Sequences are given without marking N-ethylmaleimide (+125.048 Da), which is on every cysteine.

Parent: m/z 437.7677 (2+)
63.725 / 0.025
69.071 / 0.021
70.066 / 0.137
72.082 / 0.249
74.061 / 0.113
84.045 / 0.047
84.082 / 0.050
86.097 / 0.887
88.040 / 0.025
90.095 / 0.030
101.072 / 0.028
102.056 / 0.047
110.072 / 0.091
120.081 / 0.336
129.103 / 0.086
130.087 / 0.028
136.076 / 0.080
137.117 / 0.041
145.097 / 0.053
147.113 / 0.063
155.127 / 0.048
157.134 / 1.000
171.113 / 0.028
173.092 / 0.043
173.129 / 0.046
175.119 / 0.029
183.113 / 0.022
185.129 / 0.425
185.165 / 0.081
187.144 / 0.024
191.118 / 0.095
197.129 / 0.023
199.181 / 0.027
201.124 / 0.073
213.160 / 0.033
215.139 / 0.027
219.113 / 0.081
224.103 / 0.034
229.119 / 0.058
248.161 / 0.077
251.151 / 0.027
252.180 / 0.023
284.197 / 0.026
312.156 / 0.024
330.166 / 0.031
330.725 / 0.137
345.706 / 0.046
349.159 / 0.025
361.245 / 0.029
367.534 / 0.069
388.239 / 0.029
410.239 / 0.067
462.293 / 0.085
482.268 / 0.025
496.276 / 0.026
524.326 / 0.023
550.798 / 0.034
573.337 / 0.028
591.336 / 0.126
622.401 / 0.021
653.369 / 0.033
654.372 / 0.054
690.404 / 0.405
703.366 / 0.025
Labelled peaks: 147.113 y1, 248.161 y2, 361.245 y3, 462.293 y4, 591.336 y5, 690.404 y6, 345.706 y6 2+, 185.129 b2, 284.197 b3, 129.103 y1-H2O, 130.087 y1-NH3, 496.276 b5-H2O, 157.134 a2, 185.165 internal-IV-CO, 187.144 internal-TI-CO, 197.129 internal-TI-H2O, 201.124 internal-VE-CO, 213.160 internal-IV, 215.139 internal-TI, 229.119 internal-VE, 312.156 internal-VET-H2O, 330.166 internal-VET, 72.082 V immonium, 74.061 T immonium, 84.045 E-H2O immonium, 84.082 K-NH3 immonium, 86.097 L/I immonium, 102.056 E immonium
Assignment: AIVETITK (prob. 0.99)
Modified residues: none | Molecular formula: C39H71N9O13 | Monoisotopic mass: 873.5171 Da | Explained intensity: 68% | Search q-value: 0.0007 | Source protein: Uncharacterized protein, isoform C (Dmel\CG5742, A0A0B4KFB5) | Location: 362-369 | Protein's organism: Drosophila melanogaster | Neutral mass: 873.521 Da

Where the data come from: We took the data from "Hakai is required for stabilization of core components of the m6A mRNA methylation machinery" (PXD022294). The sample under study is from Drosophila melanogaster. Sample conditions: strain: S2R+; material: cells; silac mix: Hakai knockdown (heavy) vs lacZ control knockdown (light), forward. Proteins were subjected to digestion with trypsin. Data were collected with HCD fragmentation on Q Exactive Plus.